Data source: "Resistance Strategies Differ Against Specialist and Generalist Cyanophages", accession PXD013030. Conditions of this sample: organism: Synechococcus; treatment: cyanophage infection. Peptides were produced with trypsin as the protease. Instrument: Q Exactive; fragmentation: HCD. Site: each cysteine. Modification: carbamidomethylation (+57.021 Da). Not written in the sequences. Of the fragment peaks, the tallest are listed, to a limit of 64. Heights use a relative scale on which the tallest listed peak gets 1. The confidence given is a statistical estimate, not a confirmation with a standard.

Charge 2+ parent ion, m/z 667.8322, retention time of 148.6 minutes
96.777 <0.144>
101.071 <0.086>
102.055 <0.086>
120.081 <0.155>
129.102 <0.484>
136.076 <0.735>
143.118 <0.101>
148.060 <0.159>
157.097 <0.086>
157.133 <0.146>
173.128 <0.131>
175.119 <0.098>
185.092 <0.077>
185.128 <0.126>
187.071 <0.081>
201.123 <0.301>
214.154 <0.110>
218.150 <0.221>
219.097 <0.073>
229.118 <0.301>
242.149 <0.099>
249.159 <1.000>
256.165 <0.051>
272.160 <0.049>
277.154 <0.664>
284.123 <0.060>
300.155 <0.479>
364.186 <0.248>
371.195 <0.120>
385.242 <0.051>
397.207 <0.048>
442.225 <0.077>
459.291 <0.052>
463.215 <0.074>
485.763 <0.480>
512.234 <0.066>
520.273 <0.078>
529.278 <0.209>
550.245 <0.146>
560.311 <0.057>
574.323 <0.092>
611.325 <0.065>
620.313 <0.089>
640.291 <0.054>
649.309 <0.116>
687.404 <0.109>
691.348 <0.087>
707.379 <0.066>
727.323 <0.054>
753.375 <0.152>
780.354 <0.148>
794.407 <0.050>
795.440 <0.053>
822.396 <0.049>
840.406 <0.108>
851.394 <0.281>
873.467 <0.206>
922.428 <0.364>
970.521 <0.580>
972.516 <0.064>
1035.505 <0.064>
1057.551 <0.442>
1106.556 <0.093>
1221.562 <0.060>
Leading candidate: IDALAAMVSDSNK, probability 99%
Modifications: none
Molecular formula: C55H95N15O21S
Monoisotopic mass: 1333.6548 Da
Precursor error: -3.7 ppm
Intensity explained: 28%
Cleavages seen: 9 of 12
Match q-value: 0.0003
Peptide ends: one end was not made by the enzyme
Stretches of unproven order: D10-K13
Interpreted peaks:
  129.102 y_1-H2O+
  201.123 a_2+
  229.118 b_2+
  256.165 int. ALA
  272.160 a_3+
  300.155 b_3+
  371.195 int. DALA
  463.215 y_4+
  550.245 y_5+
  649.309 y_6+
  780.354 y_7+
  851.394 y_8+
  922.428 y_9+
  1035.505 y_10+
  1106.556 y_11+
  1221.562 y_12+